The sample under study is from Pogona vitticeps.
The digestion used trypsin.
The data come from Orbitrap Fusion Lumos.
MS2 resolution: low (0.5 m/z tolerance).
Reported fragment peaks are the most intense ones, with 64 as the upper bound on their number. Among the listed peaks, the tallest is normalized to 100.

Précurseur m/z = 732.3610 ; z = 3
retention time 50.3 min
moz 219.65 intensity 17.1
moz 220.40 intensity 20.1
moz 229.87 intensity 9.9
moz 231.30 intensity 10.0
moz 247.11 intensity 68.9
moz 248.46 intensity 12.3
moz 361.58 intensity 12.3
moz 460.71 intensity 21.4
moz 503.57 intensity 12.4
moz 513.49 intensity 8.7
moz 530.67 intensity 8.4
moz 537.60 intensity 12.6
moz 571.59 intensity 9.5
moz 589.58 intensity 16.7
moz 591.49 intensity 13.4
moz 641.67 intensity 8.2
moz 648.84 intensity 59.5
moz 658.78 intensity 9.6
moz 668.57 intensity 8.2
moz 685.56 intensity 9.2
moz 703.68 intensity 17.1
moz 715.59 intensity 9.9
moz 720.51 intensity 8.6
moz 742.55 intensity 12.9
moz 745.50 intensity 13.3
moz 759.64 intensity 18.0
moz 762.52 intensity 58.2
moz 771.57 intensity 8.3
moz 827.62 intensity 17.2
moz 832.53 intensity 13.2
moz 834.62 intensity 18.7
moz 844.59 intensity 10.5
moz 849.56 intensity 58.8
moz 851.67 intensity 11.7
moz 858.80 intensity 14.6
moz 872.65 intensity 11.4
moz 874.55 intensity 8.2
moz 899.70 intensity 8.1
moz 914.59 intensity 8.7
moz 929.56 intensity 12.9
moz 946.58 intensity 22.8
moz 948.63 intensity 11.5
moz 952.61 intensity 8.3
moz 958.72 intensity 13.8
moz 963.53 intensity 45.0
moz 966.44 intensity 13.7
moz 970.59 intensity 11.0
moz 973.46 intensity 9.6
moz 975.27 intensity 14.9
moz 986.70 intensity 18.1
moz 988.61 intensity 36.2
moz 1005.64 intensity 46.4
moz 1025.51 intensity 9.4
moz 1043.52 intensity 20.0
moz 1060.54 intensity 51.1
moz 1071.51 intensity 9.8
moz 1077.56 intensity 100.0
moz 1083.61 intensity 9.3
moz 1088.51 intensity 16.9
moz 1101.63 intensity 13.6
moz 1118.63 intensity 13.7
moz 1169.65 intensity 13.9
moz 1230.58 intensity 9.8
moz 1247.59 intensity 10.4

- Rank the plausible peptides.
  1. FVTKINMNGINNSNGMVDAR (confident, 99%)

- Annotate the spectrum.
  m/z 591.49: y5
m/z 762.52: y7
m/z 849.56: y8
m/z 963.53: y9
m/z 1077.56: y10
m/z 1247.59: y12
m/z 975.27: y18++
m/z 247.11: b2
m/z 589.58: b5
m/z 703.68: b6
m/z 834.62: b7
m/z 948.63: b8
m/z 1005.64: b9
m/z 503.57: b9++
m/z 1118.63: b10
m/z 745.50: y7-NH3
m/z 832.53: y8-NH3
m/z 946.58: y9-NH3
m/z 571.59: b5-H2O
m/z 685.56: b6-H2O
m/z 988.61: b9-NH3

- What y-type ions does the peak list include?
  y5, y7, y8, y9, y10, y12 and y18.

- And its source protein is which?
  Ubiquitin-conjugating enzyme E2 variant 2 isoform X1 (UBE2V2, A0A6J0THV6), residues 81 to 100.